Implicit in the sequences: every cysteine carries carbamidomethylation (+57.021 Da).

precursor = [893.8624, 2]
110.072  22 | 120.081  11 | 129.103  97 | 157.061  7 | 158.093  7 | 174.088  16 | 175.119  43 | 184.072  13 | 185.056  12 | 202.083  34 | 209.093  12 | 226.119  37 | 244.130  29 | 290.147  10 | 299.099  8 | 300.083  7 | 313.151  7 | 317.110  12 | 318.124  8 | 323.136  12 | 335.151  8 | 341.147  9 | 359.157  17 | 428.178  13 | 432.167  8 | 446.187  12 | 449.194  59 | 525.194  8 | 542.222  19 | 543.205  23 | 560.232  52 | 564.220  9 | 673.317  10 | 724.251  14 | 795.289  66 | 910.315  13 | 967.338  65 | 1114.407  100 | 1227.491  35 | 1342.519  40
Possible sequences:
* NSDKDIFGDACDNCR (very strong, 99%)
Modified residues: only the fixed ones; Bond coverage: 13 of 14; From protein: Thrombospondin-4 (THBS4, F7E0P3); Protein positions: 533-547; Order not shown by the fragments: N1-S2
Annotated peaks:
120.081	F immonium
158.093	y1-NH3
174.088	a2
175.119	y1
184.072	b2-H2O
185.056	b2-NH3
202.083	b2
244.130	int. DK
299.099	b3-H2O
300.083	b3-NH3
317.110	b3
318.124	y2-NH3
335.151	y2
359.157	int. DKD
428.178	b4-NH3
432.167	y3-NH3
446.187	int. SDKD
449.194	y3
542.222	b5-H2O
543.205	b5-NH3
560.232	b5
564.220	y4
673.317	b6
724.251	y5
795.289	y6
910.315	y7
967.338	y8
1114.407	y9
1227.491	y10
1342.519	y11

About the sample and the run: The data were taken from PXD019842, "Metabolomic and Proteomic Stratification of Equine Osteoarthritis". Organism: Equus caballus. The proteins underwent trypsin digestion. The measurements were made on Q Exactive.